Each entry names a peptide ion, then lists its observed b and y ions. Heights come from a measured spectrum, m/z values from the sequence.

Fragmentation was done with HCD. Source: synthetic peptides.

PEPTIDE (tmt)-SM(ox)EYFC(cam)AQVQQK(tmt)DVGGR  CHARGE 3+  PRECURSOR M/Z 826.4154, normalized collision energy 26
175.119 [2264] = y1, 232.140 [378] = y2, 289.162 [1321] = y3, 317.202 [1698] = b1, 388.230 [10000] = y4,
430.761 [189] = y6²⁺, 464.238 [378] = b2, 494.790 [189] = y7²⁺, 503.257 [1321] = y5, 558.820 [944] = y8²⁺,
593.280 [944] = b3, 608.354 [566] = y9²⁺, 672.383 [566] = y10²⁺, 707.902 [755] = y11²⁺, 756.344 [1321] = b4,
787.917 [944] = y12²⁺, 860.515 [755] = y6, 861.451 [1132] = y13²⁺, 903.412 [1321] = b5, 942.983 [1510] = y14²⁺,
988.574 [944] = y7, 1007.504 [1132] = y15²⁺, 1045.508 [1321] = b13²⁺, 1063.443 [566] = b6, 1081.022 [189] = y16²⁺,
1116.632 [1510] = y8, 1134.480 [378] = b7, 1152.064 [566] = b16²⁺, 1215.701 [1132] = y9, 1262.538 [378] = b8,
1343.759 [566] = y10, 1361.607 [189] = b9, 1414.796 [755] = y11, 1574.827 [378] = y12, 1721.896 [378] = y13

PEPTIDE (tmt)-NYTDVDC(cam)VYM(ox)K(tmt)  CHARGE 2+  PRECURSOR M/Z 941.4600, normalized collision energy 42
344.213 [9600] = b1, 376.276 [4399] = y1, 507.276 [3601] = b2, 523.311 [200] = y2, 608.324 [1801] = b3,
686.374 [200] = y3, 688.325 [100] = y9²⁺, 723.351 [10000] = b4, 822.419 [1200] = b5, 937.446 [4600] = b6,
1097.477 [2000] = b7, 1196.546 [600] = b8, 1359.609 [100] = b9

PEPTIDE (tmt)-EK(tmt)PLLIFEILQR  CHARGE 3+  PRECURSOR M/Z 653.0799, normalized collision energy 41
175.119 [5098] = y1, 303.178 [800] = y2, 358.739 [2800] = b2²⁺, 359.213 [2600] = b1, 407.265 [1300] = b3²⁺,
416.262 [1100] = y3, 463.807 [7598] = b4²⁺, 520.349 [10000] = b5²⁺, 529.346 [3201] = y4, 576.891 [7598] = b6²⁺,
650.426 [3899] = b7²⁺, 658.388 [1700] = y5, 714.947 [6499] = b8²⁺, 716.471 [900] = b2, 771.489 [700] = b9²⁺,
800.013 [1300] = y11²⁺, 805.457 [3999] = y6, 813.523 [200] = b3, 918.541 [2700] = y7, 926.608 [700] = b4,
1031.625 [1500] = y8, 1039.692 [800] = b5, 1144.709 [500] = y9, 1152.776 [300] = b6, 1241.762 [3201] = y10,
1428.887 [200] = b8

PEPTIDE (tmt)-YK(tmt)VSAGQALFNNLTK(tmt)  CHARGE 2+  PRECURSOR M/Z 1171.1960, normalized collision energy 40
376.276 [10000] = y1, 393.234 [1899] = b1, 477.323 [3899] = y2, 590.407 [1899] = y3, 596.858 [2400] = b7²⁺,
632.377 [3101] = b8²⁺, 688.919 [1600] = b9²⁺, 704.450 [1500] = y4, 750.491 [5098] = b2, 818.493 [1899] = y5,
849.560 [2800] = b3, 936.592 [1801] = b4, 965.562 [1300] = y6, 1007.629 [2800] = b5, 1064.651 [2200] = b6,
1192.709 [4600] = b7, 1263.746 [1801] = b8

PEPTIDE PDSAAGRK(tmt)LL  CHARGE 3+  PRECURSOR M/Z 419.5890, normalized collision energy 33
213.087 [700] = b2, 300.119 [200] = b3, 408.287 [200] = y5²⁺, 443.805 [700] = y6²⁺, 479.324 [900] = y7²⁺,
522.840 [6899] = y8²⁺, 580.353 [10000] = y9²⁺, 602.444 [300] = y3

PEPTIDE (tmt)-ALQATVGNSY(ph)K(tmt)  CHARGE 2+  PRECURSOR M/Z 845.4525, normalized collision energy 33
301.207 [7598] = b1, 376.276 [4099] = y1, 414.291 [7500] = b2, 542.350 [8301] = b3, 613.387 [6602] = b4,
619.305 [1801] = y2, 706.337 [3000] = y3, 714.435 [6499] = b5, 813.503 [5098] = b6, 820.380 [2000] = y4,
870.525 [1899] = b7, 877.402 [10000] = y5, 976.470 [3701] = y6, 984.568 [1200] = b8, 1071.600 [1000] = b9,
1077.518 [3601] = y7, 1148.555 [3501] = y8, 1314.629 [500] = b10, 1389.698 [2100] = y10